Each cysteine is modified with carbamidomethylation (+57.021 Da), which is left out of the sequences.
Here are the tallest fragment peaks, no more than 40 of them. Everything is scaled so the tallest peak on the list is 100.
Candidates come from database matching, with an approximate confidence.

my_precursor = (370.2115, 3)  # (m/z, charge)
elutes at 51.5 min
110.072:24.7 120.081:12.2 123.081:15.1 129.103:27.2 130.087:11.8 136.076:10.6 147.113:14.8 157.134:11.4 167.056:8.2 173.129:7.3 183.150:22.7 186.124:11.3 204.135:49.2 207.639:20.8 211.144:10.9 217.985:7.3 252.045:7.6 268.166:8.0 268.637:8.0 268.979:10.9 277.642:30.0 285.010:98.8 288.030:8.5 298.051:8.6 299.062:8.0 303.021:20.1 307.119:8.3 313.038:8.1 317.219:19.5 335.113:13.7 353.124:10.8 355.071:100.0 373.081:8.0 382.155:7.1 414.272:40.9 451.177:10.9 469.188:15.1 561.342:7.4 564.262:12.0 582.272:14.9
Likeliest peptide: PM[+15.9949]HSLIPLGK (95%)
Modifications: oxidation on M2
Chemical formula: C50H85N13O13S
Error: +1.5 ppm
Matched intensity: 38%
Bond coverage: 7 of 9
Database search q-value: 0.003
Protein match: Lipopolysaccharide-responsive and beige-like anchor protein (LRBA, P50851)
Annotated peaks: 110.072 [imm. H], 129.103 [y1-H2O+], 130.087 [y1-NH3+], 147.113 [y1+], 186.124 [y2-H2O+], 204.135 [y2+], 207.639 [y4++], 268.166 [PLG internal], 317.219 [y3+], 382.155 [b3+], 414.272 [y4+], 451.177 [b4-H2O+], 469.188 [b4+], 564.262 [b5-H2O+], 582.272 [b5+]

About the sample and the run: The sample derives from Homo sapiens. The sample: strain: U2OS; material: cells; treatment: MG132 (proteasome inhibitor); dose: 10 µM; time: 4 h; medium: DMEM with 10% fetal bovine serum; extract: diGly (K-ε-GG) antibody enrichment; fraction: pool P1. Enzymatic digestion was performed using trypsin. Acquired on Q Exactive with HCD.